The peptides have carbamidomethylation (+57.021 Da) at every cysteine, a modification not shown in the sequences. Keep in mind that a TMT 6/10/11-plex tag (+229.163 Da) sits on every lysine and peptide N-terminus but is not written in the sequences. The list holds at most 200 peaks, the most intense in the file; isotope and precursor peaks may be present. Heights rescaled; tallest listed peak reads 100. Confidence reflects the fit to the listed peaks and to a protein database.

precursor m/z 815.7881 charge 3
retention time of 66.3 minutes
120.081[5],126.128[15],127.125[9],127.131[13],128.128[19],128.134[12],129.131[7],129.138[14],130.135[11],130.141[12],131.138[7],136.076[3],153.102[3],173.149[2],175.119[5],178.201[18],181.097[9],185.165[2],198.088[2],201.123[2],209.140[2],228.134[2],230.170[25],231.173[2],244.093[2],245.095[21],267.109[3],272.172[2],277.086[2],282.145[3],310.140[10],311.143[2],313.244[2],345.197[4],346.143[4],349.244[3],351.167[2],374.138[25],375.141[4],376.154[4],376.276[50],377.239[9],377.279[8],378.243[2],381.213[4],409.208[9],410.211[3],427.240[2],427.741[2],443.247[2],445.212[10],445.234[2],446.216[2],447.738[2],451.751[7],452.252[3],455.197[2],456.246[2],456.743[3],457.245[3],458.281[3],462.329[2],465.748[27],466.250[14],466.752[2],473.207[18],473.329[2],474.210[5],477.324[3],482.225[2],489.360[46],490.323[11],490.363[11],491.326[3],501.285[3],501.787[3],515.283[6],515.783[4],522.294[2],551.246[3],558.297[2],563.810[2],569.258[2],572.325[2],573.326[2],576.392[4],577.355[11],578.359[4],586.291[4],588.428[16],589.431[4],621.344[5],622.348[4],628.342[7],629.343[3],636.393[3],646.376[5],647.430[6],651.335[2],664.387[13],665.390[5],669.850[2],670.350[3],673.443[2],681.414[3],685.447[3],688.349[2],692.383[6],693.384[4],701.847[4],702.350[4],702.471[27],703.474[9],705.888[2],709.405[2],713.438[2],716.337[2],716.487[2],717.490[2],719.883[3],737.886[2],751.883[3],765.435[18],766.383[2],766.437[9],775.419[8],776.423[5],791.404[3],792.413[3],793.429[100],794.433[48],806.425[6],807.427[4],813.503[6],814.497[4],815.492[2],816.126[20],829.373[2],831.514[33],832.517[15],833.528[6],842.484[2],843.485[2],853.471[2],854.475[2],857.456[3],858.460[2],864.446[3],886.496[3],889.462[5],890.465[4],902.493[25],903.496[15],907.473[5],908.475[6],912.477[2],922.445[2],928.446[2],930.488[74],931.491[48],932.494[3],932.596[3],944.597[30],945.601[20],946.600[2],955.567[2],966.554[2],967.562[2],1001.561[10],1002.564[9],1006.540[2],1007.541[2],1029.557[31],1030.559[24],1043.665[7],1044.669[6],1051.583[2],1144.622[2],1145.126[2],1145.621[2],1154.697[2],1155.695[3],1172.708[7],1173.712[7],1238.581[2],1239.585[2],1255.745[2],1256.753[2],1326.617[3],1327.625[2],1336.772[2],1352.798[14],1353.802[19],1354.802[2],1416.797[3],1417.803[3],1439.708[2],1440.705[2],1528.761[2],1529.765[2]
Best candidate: FISSEHVPM[Oxidation]EVIENVIK
How sure: high, 99%
Runners-up: nothing close
Modified residues: oxidation on M9 | Calculated mass: 2444.3391 Da | Mass error: +1.4 ppm | Share of listed intensity explained: 77% | Bond coverage: 16 of 16 | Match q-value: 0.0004 | Taxon: Mus musculus | Measured neutral mass: 2444.342 Da
Annotation: y1+ at 376.276, y2+ at 489.360, y3+ at 588.428, y4+ at 702.471, y5+ at 831.514, y6+ at 944.597, y7+ at 1043.665, y8+ at 1172.708, y10+ at 1416.797, b1+ at 377.239, b2+ at 490.323, b3+ at 577.355, b4+ at 664.387, b5+ at 793.429, b6+ at 930.488, b6++ at 465.748, b7+ at 1029.557, b7++ at 515.283, b8++ at 563.810, b10++ at 701.847, y4-NH3+ at 685.447, y5-H2O+ at 813.503, y8-H2O+ at 1154.697, y9-CH4SO+ at 1255.745, y10-CH4SO+ at 1352.798, b4-H2O+ at 646.376, b5-H2O+ at 775.419, b6-H2O+ at 912.477, b6-H2O++ at 456.743, a1+ at 349.244, a2+ at 462.329, a4+ at 636.393, a5+ at 765.435, a6+ at 902.493, a7+ at 1001.561, internal-IS at 201.123, internal-EN at 244.093, internal-PM[Oxidation] at 245.095, internal-EH at 267.109, internal-M[Oxidation]E at 277.086, internal-PM[Oxidation]E at 374.138, internal-M[Oxidation]EV at 376.154, internal-VIEN at 456.246, internal-VPM[Oxidation]E at 473.207, internal-PM[Oxidation]EVI at 586.291, F immonium at 120.081, tag ion at 230.170, reporter ion at 126.128, reporter ion at 127.125, reporter ion at 127.131, reporter ion at 128.128, reporter ion at 128.134, reporter ion at 129.131, reporter ion at 129.138, reporter ion at 130.135, reporter ion at 130.141, reporter ion at 131.138, tag ion 13C at 231.173, internal-PM[Oxidation]E 13C at 375.141, y1+ 13C at 377.279, b1+ 13C at 378.243, b6-H2O++ 13C at 457.245, b6++ 13C at 466.250, b6++ 13C2 at 466.752, internal-VPM[Oxidation]E 13C at 474.210, y2+ 13C at 490.363, b2+ 13C at 491.326, b7++ 13C at 515.783, b3+ 13C at 578.359, y3+ 13C at 589.431, b4+ 13C at 665.390, b10++ 13C at 702.350, y4+ 13C at 703.474, a5+ 13C at 766.437, b5-H2O+ 13C at 776.423, b5+ 13C at 794.433, y5+ 13C at 832.517, a6+ 13C at 903.496, b6+ 13C at 931.491, b6+ 13C2 at 932.494, y6+ 13C at 945.601, y6+ 13C2 at 946.600, a7+ 13C at 1002.564, b7+ 13C at 1030.559, y7+ 13C at 1044.669, y8-H2O+ 13C at 1155.695, y8+ 13C at 1173.712, y9-CH4SO+ 13C at 1256.753, y10-CH4SO+ 13C at 1353.802, y10-CH4SO+ 13C2 at 1354.802, y10+ 13C at 1417.803

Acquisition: Sampled organism(s): Mus musculus. Protein digestion was performed with trypsin. Acquisition details: instrument Orbitrap Fusion Lumos, fragmentation HCD.